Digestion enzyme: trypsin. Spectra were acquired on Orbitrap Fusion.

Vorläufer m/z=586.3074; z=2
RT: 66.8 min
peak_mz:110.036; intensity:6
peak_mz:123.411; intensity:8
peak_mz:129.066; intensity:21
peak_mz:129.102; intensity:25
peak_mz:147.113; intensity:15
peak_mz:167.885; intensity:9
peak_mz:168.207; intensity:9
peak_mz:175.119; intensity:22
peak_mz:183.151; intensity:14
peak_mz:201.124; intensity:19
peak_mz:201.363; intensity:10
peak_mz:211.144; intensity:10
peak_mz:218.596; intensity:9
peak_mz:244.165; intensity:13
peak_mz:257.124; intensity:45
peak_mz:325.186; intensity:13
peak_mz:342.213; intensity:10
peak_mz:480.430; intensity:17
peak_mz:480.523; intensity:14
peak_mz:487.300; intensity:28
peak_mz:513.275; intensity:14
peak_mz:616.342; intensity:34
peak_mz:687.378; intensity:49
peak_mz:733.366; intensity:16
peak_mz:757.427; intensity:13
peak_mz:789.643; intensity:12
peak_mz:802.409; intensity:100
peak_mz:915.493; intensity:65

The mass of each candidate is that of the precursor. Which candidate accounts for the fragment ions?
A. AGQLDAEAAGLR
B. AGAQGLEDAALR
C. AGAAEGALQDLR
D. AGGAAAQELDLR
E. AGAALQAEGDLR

Candidate A: AGQLDAEAAGLR.

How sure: 99%
Fragment ions:
129.066	b2
175.119	y1
257.124	b3
487.300	y5
513.275	y10-H2O++
616.342	y6
687.378	y7
802.409	y8
915.493	y9